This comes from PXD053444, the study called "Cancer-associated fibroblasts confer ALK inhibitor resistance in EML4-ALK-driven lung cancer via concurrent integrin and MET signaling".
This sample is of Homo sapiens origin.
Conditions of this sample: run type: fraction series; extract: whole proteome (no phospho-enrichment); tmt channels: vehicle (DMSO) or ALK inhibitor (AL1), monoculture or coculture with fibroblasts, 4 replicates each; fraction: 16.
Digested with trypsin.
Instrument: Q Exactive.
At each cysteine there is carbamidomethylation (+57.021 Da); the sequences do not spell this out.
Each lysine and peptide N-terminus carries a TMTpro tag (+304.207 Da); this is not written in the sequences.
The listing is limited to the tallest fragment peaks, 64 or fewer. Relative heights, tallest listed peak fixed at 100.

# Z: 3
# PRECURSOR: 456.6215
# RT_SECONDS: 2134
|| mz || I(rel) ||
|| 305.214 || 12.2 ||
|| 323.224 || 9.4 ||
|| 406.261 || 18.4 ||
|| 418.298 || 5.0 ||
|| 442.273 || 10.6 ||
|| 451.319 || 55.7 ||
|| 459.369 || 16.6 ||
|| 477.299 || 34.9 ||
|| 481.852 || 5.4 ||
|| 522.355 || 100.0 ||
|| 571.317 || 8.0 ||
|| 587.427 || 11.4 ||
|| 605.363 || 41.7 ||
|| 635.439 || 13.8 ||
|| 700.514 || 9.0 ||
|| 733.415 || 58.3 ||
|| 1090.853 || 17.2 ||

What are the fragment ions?
305.214,cleaved tag
406.261,b1
451.319,y1
477.299,b2
522.355,y2
635.439,y3
733.415,b4

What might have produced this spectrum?
TAQQIAK
Match confidence: near certain
Other possibilities: -